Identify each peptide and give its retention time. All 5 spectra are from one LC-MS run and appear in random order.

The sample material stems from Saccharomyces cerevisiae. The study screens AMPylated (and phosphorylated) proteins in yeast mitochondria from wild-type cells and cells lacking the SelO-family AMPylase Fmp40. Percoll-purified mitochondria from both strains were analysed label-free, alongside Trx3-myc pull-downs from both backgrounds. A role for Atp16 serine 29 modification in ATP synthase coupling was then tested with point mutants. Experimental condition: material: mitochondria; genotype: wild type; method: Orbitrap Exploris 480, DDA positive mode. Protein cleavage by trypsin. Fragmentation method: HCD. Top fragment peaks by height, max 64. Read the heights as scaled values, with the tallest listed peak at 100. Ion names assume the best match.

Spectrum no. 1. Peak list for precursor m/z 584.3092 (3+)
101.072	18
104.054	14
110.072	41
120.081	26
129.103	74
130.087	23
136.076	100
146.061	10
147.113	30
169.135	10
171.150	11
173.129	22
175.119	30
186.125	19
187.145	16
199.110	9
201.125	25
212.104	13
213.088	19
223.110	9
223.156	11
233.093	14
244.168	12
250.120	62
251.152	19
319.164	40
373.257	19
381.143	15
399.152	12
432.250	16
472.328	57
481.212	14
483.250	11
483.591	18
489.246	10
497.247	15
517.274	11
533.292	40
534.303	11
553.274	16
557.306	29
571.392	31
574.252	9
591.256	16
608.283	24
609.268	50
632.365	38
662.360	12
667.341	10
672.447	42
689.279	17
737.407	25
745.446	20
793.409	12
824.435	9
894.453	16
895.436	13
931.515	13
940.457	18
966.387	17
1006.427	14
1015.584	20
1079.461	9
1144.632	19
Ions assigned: 175.119 -> y1, 373.257 -> y3, 472.328 -> y4, 571.392 -> y5, 672.447 -> y6, 1015.584 -> y9, 1144.632 -> y10, 737.407 -> y14++, 966.387 -> b9, 1079.461 -> b10, 250.120 -> a2, 136.076 -> imm. Y
Proposed sequence: NYSGGKEDDITVVVVR [very strong]
RT (min): 34.2

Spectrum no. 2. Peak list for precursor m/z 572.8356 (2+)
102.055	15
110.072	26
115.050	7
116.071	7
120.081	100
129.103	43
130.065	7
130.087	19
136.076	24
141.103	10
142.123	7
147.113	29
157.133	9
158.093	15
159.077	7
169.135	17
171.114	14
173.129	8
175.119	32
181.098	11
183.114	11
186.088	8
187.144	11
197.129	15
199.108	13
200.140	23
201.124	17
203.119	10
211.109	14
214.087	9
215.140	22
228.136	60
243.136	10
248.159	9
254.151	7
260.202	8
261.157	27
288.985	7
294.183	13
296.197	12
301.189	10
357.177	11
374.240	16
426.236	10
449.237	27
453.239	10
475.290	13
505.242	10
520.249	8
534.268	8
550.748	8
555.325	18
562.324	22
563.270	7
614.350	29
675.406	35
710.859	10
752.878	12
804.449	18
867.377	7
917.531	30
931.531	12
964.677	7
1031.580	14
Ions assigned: 147.113 -> y1, 248.159 -> y2, 449.237 -> y4, 562.324 -> y5, 675.406 -> y6, 804.449 -> y7, 917.531 -> y8, 1031.580 -> y9, 228.136 -> b2, 129.103 -> y1-H2O, 130.087 -> y1-NH3, 211.109 -> b2-NH3, 453.239 -> b4-NH3, 200.140 -> a2, 357.177 -> NLE internal, 102.055 -> imm. E
Proposed sequence: INLELLSNTK [very strong]
RT (min): 51.8

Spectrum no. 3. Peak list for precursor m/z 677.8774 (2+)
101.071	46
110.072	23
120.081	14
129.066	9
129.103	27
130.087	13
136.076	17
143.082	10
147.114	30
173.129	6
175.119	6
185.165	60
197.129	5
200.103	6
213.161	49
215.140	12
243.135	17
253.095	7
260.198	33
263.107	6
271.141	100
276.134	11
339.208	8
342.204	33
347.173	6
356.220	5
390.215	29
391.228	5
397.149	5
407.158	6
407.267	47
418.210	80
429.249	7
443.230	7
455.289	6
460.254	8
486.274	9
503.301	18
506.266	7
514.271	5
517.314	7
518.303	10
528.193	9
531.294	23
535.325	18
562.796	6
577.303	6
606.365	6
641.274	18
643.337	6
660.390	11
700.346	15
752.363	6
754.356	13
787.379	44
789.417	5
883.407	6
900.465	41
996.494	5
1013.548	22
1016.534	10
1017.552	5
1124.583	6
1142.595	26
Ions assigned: 147.114 -> y1, 260.198 -> y2, 506.266 -> y4, 700.346 -> y6, 787.379 -> y7, 900.465 -> y8, 1013.548 -> y9, 1142.595 -> y10, 213.161 -> b2, 342.204 -> b3, 455.289 -> b4, 129.103 -> y1-H2O, 130.087 -> y1-NH3, 1124.583 -> y10-H2O, 562.796 -> y10-H2O++, 185.165 -> a2, 356.220 -> LEI internal, 397.149 -> SGHD internal, 110.072 -> imm. H
Proposed sequence: VLEILSGHDMIK [very strong]
RT (min): 49.2

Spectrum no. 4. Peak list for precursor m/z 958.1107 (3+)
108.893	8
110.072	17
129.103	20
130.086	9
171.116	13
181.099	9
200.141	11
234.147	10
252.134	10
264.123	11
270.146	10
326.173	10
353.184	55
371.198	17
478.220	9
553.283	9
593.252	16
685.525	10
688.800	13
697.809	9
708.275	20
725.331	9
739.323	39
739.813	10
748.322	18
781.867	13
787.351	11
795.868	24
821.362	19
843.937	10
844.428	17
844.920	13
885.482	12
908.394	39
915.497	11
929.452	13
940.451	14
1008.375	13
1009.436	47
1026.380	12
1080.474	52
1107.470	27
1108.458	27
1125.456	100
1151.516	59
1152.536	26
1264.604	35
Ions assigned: 234.147 -> y2, 478.220 -> y4, 593.252 -> y5, 708.275 -> y6, 821.362 -> y7, 908.394 -> y8, 1009.436 -> y9, 1080.474 -> y10, 1151.516 -> y11, 1264.604 -> y12, 1026.380 -> b11, 1125.456 -> b12, 697.809 -> b15++, 748.322 -> b16++, 129.103 -> y1-H2O, 130.086 -> y1-NH3, 1008.375 -> b11-H2O, 1107.470 -> b12-H2O, 1108.458 -> b12-NH3, 688.800 -> b15-H2O++, 739.323 -> b16-H2O++, 739.813 -> b16-NH3++, 795.868 -> b17-H2O++, 270.146 -> PTA internal, 371.198 -> PTAT internal, 110.072 -> imm. H
Proposed sequence: SQDGGHGNDGTVPTATLIAATSLDDDESK [very strong]
RT (min): 52.9

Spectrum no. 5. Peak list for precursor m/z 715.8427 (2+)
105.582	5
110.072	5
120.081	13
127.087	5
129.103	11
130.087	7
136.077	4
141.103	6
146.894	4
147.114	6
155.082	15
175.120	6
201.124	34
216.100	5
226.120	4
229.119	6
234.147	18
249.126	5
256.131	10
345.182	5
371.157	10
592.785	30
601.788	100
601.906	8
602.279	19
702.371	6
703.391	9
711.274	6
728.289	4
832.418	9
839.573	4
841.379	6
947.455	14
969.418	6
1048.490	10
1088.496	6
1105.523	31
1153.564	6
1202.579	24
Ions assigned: 147.114 -> y1, 234.147 -> y2, 832.418 -> y7, 947.455 -> y8, 1048.490 -> y9, 1105.523 -> y10, 1202.579 -> y11, 601.788 -> y11++, 229.119 -> b2, 129.103 -> y1-H2O, 130.087 -> y1-NH3, 345.182 -> y3-NH3, 1088.496 -> y10-NH3, 592.785 -> y11-H2O++, 201.124 -> a2, 127.087 -> PG-CO internal, 155.082 -> PG internal, 216.100 -> QS internal, 256.131 -> PGT internal, 371.157 -> PGTD internal
Proposed sequence: DLPGTDENNLQSK [very strong]
RT (min): 22.1